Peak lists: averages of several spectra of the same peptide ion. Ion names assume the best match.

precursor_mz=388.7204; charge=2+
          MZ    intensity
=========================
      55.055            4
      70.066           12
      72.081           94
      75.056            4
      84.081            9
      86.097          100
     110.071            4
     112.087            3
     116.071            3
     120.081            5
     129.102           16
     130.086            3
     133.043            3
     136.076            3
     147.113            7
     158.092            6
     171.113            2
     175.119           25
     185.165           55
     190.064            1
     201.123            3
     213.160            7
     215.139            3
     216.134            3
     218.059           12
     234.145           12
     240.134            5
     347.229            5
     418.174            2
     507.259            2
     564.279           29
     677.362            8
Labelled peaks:
72.08	imm(V)
84.08	imm(K-NH3)
86.10	imm(L/I)
129.10	y1-H2O
130.09	y1-NH3
133.04	imm(C(cam))
147.11	y1
171.11	IG internal
185.17	a2
190.06	GC[+57.0215]-CO internal
201.12	LS internal
213.16	b2
216.13	y2-H2O
218.06	GC[+57.0215] internal
234.15	y2
347.23	y3
418.17	GC[+57.0215]LS internal
507.26	y4
564.28	y5
677.36	y6
Candidate sequences:
- VIGC[+57.0215]LSK (prob. 0.99)
Modified residues: carbamidomethylation on C4
Chemical formula: C33H61N9O10S
Calculated monoisotopic mass: 775.4262 Da
Bonds covered: 6 of 6
Source protein: Formate dehydrogenase-O major subunit (fdoG, P32176)
Protein positions: 569-575
Taxon: Escherichia coli
Residues whose order the peaks leave open: none

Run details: Sample source (organism): Escherichia coli. Tandem mass spectra were obtained by HCD.